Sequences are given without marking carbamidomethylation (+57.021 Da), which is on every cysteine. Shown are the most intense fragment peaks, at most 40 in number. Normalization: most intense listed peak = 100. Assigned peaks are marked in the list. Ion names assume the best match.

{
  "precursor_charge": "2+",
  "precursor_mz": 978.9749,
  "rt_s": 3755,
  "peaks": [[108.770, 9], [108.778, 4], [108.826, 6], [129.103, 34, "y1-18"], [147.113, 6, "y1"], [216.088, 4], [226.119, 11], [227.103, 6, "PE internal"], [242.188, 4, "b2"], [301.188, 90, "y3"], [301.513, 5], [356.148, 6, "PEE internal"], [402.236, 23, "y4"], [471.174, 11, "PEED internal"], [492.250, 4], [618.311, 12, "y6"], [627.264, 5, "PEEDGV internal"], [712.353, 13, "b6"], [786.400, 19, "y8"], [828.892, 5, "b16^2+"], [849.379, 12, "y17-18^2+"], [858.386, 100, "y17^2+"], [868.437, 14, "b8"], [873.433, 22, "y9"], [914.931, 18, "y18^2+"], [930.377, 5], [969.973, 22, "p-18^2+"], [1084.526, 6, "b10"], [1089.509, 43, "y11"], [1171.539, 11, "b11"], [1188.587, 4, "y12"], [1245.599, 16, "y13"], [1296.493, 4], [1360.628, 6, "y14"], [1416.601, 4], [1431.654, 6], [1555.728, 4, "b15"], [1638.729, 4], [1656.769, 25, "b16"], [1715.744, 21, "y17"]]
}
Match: KLPEEDGVSESPASETPGK (almost certain, 99%)
Modifications: none; Precursor error: +1.5 ppm; Share of listed intensity explained: 89%; Backbone bonds with an ion: 12 of 18; Source protein: Transcription termination factor 1 (TTF1, R4GLV7); Position in protein: 153-171; Taxon: Gallus gallus; Precursor neutral mass: 1955.935 Da; Order not fixed by the main ion series: P3-E5, S9-E10, P12-A13, S14-E15, P17-G18

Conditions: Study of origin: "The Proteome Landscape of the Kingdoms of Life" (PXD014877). Conditions of this sample: organism: Gallus gallus; fraction: high-pH fraction 7. Peptides were produced with trypsin as the protease. The instrument was Q Exactive, and the fragmentation method was HCD.